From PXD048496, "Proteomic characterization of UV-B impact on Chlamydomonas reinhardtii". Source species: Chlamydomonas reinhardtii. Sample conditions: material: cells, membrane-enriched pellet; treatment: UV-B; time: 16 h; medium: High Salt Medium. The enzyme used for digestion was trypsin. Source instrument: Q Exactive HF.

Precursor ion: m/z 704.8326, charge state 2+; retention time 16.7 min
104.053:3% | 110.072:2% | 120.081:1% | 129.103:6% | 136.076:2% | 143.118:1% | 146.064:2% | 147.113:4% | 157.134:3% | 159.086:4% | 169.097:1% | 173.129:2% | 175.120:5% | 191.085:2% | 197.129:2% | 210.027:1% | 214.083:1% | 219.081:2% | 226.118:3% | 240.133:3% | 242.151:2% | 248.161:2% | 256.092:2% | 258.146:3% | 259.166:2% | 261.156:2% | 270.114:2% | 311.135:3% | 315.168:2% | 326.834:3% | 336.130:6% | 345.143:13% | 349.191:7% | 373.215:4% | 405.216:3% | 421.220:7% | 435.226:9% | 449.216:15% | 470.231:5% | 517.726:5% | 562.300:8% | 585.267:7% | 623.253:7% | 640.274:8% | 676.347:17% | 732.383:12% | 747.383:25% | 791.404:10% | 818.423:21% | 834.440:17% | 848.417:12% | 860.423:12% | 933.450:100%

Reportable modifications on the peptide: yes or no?
No modification to report.

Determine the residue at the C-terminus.
Lysine, K.

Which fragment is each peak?
147.113: y1 | 349.191: y3 | 562.300: y5 | 676.347: y6 | 747.383: y7 | 818.423: y8 | 933.450: y9 | 219.081: b2 | 129.103: y1-H2O | 191.085: a2 | 240.133: int SGI-H2O | 258.146: int SGI | 104.053: immonium M

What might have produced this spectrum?
MSSGIDAANNVAMK
Confidence in the match: 99%

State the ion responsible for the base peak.
At m/z 933.450 the ion is y9, which denotes the last 9 residues (DAANNVAMK), charge 1+.

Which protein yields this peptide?
Coatomer subunit gamma (CHLRE_06g310750v5, A0A2K3DRN1), residues 865 to 878.

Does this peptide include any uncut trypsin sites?
Missed sites: 0.